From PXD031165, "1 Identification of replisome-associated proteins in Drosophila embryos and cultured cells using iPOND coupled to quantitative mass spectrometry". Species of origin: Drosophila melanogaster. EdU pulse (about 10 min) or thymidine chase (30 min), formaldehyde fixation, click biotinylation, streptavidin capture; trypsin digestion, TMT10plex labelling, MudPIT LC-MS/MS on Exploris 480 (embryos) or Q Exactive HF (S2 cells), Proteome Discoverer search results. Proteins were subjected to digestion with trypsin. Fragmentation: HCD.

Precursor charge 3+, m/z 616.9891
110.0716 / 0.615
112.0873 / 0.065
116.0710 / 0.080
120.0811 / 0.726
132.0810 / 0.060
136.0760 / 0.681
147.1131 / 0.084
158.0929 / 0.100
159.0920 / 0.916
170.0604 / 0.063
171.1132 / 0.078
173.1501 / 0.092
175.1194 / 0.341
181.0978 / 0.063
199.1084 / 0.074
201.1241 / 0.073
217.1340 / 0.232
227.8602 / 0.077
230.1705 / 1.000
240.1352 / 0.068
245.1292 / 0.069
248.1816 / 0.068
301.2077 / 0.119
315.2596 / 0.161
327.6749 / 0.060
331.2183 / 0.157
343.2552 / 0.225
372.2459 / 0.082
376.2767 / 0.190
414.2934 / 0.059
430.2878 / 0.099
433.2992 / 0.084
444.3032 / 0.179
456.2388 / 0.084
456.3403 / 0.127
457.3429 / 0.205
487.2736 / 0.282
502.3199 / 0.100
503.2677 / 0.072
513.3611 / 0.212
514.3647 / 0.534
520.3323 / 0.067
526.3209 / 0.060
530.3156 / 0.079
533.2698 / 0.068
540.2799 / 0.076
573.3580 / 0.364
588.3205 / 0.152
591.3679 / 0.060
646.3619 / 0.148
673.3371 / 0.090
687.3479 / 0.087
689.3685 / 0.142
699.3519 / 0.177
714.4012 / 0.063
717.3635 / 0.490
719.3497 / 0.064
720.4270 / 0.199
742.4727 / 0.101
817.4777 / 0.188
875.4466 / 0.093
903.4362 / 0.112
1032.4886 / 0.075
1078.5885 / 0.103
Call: none found